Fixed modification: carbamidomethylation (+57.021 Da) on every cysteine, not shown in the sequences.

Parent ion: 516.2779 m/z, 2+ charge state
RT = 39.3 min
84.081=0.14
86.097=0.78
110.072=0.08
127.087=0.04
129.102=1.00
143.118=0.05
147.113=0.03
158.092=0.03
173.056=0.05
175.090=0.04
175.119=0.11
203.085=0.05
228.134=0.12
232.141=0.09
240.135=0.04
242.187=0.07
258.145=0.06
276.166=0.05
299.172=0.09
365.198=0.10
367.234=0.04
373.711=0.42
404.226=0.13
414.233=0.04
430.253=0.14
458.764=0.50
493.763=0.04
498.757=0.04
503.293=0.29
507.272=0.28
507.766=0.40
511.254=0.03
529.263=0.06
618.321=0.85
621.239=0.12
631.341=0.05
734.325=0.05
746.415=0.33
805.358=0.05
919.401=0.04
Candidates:
- N(+0.98)GLKDVQTR (99%)
Mods: deamidation on N1; Molecular formula: C42H74N14O16; Calculated mass: 1030.5407 Da; Share of listed intensity explained: 72%; Cleavages seen: 8 of 8; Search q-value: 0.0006; From protein: H/ACA ribonucleoprotein complex subunit 2 (NHP2, Q9V3U2); Position in protein: 69-77; Species: Drosophila melanogaster; Order taken from the database: none
Matched peaks:
618.321: y5
86.097: immonium L/I
458.764: y8++
373.711: y6++
507.766: precursor-NH3++
746.415: y6
503.293: y4
507.272: precursor-H2O++
84.081: immonium K-NH3
430.253: y7++
404.226: y3
228.134: internal-VQ
175.119: y1
365.198: y6-NH3++
242.187: internal-LK
258.145: a3
529.263: b5
173.056: b2
276.166: y2
414.233: b4
158.092: y1-NH3
511.254: b5-H2O

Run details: organism=Drosophila melanogaster. Anti-Myc µMACS immunoprecipitation from whole larval lysate, SDS elution, trypsin digestion, nanoLC-MS/MS on EASY-nLC 1000 with Q Exactive Plus; Mascot/Proline identification, spectral-count quantification with an edgeR negative-binomial test. Experimental condition: material: whole larvae lysate; extract: anti-Myc immunoprecipitation. Proteins were subjected to digestion with trypsin.